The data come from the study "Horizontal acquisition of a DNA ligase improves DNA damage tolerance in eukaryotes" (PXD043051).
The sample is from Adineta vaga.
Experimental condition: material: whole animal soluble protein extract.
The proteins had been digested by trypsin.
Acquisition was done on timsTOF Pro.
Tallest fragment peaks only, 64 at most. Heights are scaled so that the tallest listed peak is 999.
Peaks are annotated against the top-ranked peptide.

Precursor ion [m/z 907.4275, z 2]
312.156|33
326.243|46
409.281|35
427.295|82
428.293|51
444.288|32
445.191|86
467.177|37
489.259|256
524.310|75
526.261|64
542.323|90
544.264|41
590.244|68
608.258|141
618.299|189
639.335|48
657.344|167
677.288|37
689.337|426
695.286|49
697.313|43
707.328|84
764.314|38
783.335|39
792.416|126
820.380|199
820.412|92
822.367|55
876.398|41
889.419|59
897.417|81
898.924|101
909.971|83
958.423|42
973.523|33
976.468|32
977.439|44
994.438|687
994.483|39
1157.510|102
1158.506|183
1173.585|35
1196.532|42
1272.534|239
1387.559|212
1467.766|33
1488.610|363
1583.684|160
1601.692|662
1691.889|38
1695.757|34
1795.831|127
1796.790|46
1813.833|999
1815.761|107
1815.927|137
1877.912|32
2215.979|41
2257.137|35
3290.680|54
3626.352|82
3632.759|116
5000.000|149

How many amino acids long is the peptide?
16 amino acid residues.

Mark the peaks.
* 326.243 = b3
* 409.281 = b4-18
* 427.295 = b4
* 445.191 = internal ITDD
* 489.259 = y4
* 524.310 = b5-18
* 542.323 = b5
* 618.299 = y5
* 639.335 = b6-18
* 657.344 = b6
* 689.337 = y6
* 792.416 = a7
* 820.412 = b7
* 889.419 = b8-18
* 898.924 = p-17^2
* 994.438 = y9
* 1157.510 = y10
* 1196.532 = b11
* 1272.534 = y11
* 1387.559 = y12
* 1488.610 = y13
* 1583.684 = y14-18
* 1601.692 = y14
* 1813.833 = p

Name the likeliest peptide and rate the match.
LVITDDYSAM[+15.9949]AEWGAR
Probability correct: 0.99

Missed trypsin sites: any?
None present.

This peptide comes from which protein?
Glucosamine-6-phosphate isomerase (JYZ213_LOCUS16155, A0A814H3J5, Adineta steineri), residues 3 to 18 (not unique: other genes encoding it, 2).

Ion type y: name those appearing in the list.
y4, y5, y6, y9, y10, y11, y12, y13 and y14.

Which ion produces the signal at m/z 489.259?
m/z 489.259 is identified as y4, representing the last 4 residues (WGAR), charge 1+.